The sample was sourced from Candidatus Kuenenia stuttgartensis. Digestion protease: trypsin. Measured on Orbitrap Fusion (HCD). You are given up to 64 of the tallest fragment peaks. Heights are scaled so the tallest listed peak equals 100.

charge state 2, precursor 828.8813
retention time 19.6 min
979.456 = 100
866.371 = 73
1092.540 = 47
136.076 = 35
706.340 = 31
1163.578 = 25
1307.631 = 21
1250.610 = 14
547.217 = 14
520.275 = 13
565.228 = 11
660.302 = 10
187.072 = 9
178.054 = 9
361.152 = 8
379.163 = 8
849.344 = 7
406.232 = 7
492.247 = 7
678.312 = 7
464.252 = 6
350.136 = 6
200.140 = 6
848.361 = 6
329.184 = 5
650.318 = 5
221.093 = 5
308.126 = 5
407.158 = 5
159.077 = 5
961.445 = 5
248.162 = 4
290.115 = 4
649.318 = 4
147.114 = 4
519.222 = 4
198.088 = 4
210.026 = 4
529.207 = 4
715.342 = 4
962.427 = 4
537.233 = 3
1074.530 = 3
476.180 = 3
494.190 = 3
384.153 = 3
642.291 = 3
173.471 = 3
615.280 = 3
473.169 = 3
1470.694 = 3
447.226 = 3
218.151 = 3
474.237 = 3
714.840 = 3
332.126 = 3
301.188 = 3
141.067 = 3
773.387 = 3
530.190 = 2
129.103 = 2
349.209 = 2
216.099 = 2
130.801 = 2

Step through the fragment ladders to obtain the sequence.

With m/z 828.8813 and charge 2+, the precursor has a neutral mass of 1655.748 Da.

Start at 19.018 (water plus a proton) and follow the y series from the C-terminus:
y1 147.114: +128.096 = K
y2 248.162: +101.048 = T
y3 349.209: +101.047 = T
y4 406.232: +57.023 = G
y5 520.275: +114.043 = N
y6 649.318: +129.043 = E
y7 706.340: +57.022 = G
y8 866.371: +160.031 = C(+57.02)
y9 979.456: +113.085 = L/I
y10 1092.540: +113.084 = L/I
y11 1163.578: +71.038 = A
y12 1250.610: +87.032 = S
y13 1307.631: +57.021 = G
y14 1470.694: +163.063 = Y
Beyond the last y ion, up to the whole peptide (MH+): 186.06 = a gap that may be W, or A + D, or E + G (this step gives no order)

b ions read from the N-terminal end; the starting point is a proton (1.007):
b ion 187.072: +186.065 = a gap that may be W, or A + D, or E + G (this step gives no order)
b ion 350.136: +163.064 = Y
b ion 407.158: +57.022 = G
b ion 494.190: +87.032 = S
b ion 565.228: +71.038 = A
b ion 678.312: +113.084 = L/I

That gives [186.065]YGSALLC[+57.0215]GENGTTK; these steps do not settle the rest. Leu and Ile weigh the same, so both are written L.

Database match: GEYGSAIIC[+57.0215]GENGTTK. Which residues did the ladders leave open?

The gap of 186.065 is GE, calculated 186.064.
The peptide's calculated mass is 1655.746 Da.

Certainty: 99%
Peak labels: 147.114 is y1; 248.162 is y2; 349.209 is y3; 406.232 is y4; 520.275 is y5; 649.318 is y6; 706.340 is y7; 866.371 is y8; 979.456 is y9; 1092.540 is y10; 1163.578 is y11; 1250.610 is y12; 1307.631 is y13; 1470.694 is y14; 187.072 is b2; 350.136 is b3; 407.158 is b4; 494.190 is b5; 565.228 is b6; 678.312 is b7; 129.103 is y1-H2O; 848.361 is y8-H2O; 849.344 is y8-NH3; 961.445 is y9-H2O; 962.427 is y9-NH3; 1074.530 is y10-H2O; 332.126 is b3-H2O; 476.180 is b5-H2O; 547.217 is b6-H2O; 660.302 is b7-H2O; 773.387 is b8-H2O; 159.077 is a2; 379.163 is a4; 537.233 is a6; 650.318 is a7; 198.088 is int(GSA-H2O); 216.099 is int(GSA); 221.093 is int(YG); 290.115 is int(YGS-H2O); 308.126 is int(YGS); 329.184 is int(GSAI); 136.076 is immonium Y